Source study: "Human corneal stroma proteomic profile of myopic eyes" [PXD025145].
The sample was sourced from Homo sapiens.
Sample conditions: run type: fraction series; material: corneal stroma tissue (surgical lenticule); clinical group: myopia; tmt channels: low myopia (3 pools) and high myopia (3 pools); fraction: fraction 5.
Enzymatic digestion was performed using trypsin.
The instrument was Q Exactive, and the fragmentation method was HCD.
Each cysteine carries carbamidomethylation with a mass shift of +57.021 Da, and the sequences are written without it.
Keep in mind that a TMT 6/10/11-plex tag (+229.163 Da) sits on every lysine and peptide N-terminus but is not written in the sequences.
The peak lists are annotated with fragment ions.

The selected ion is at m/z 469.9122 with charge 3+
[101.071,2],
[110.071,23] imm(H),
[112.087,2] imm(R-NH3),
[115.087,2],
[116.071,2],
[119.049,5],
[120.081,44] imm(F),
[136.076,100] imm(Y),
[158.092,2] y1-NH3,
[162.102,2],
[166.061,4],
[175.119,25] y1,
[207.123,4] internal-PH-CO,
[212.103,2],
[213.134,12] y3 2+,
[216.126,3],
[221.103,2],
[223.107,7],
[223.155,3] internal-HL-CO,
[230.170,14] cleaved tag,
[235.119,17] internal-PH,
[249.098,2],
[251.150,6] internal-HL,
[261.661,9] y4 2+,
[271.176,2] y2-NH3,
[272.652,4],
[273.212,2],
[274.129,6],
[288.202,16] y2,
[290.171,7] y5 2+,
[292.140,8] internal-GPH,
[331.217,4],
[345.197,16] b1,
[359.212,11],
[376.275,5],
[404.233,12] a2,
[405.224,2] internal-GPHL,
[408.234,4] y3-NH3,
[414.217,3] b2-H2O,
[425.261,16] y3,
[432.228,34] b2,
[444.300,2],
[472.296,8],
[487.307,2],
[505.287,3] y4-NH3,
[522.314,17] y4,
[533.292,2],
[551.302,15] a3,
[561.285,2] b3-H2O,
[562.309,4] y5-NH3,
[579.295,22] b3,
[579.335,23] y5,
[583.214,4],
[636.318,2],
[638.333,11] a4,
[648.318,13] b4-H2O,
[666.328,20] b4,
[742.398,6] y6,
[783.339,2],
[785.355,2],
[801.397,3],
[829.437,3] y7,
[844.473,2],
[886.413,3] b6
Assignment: DSFSYGPHLR
Confidence in the match: very strong, 99%
Close rivals: none in contention
Mods: only the fixed ones | Molecular formula: C61[13C]4H95N16[15N]O18 | Share of listed intensity explained: 85% | Source protein: Keratocan (KERA, O60938) | Position in protein: 314-323 | Organism: Homo sapiens